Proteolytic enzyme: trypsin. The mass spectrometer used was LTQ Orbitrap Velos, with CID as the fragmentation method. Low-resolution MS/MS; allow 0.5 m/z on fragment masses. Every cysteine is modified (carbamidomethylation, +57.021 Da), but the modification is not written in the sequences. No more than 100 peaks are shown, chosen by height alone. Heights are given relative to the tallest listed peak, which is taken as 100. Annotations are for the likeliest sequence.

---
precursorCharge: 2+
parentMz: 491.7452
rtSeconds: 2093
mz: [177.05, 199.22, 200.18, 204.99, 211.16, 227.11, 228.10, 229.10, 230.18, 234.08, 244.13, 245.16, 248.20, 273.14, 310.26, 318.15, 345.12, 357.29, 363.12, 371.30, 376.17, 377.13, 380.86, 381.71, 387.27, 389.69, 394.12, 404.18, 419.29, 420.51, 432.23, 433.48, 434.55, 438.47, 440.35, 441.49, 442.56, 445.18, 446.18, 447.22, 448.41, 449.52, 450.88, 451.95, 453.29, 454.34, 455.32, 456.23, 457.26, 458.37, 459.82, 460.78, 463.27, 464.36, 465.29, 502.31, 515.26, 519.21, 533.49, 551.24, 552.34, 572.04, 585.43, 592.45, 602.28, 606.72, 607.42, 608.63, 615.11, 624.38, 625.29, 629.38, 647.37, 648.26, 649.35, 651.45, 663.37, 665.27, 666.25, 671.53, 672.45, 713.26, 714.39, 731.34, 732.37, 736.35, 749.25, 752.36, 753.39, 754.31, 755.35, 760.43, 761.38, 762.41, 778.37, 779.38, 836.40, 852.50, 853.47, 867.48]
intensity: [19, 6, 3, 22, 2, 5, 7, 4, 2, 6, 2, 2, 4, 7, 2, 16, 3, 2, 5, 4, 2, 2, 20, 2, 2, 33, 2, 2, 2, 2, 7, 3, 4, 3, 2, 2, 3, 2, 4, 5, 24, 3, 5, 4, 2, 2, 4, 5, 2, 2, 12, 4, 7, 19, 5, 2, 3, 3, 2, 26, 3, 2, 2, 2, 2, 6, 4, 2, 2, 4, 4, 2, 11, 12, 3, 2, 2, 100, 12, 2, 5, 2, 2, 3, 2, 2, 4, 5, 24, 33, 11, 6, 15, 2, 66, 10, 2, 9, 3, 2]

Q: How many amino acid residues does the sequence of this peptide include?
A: 9 residues in total.

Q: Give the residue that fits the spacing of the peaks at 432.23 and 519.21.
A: Delta = 86.98; match: serine (S) (residue mass 87.03).

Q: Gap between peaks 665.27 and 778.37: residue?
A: The gap comes to 113.10. The residue that fits is leucine or isoleucine (L/I), residue mass 113.08.

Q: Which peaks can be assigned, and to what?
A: 234.08 -> y2, 363.12 -> y3, 464.36 -> y4, 551.24 -> y5, 665.27 -> y6, 778.37 -> y7, 389.69 -> y7^2, 204.99 -> b2, 318.15 -> b3, 432.23 -> b4, 519.21 -> b5, 749.25 -> b7, 836.40 -> b8, 345.12 -> y3-H2O, 446.18 -> y4-H2O, 447.22 -> y4-NH3, 647.37 -> y6-H2O, 648.26 -> y6-NH3, 760.43 -> y7-H2O, 761.38 -> y7-NH3, 380.86 -> y7-H2O^2, 731.34 -> b7-H2O, 177.05 -> a2, 465.29 -> y4 13C, 552.34 -> y5 13C, 649.35 -> y6-NH3 13C, 666.25 -> y6 13C, 762.41 -> y7-NH3 13C, 779.38 -> y7 13C

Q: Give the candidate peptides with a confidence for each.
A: GFINSTESK
ID confidence: 0.99

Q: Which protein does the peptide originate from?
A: PDxFFG protein (mhp165, Q601N7, Mesomycoplasma hyopneumoniae), residues 847 to 855.

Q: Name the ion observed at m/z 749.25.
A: The peak at m/z 749.25 comes from b7, that is, the first 7 residues (GFINSTE), charge 1+.

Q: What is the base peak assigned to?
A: That peak, m/z 665.27, is y6: the last 6 residues (NSTESK), charge 1+.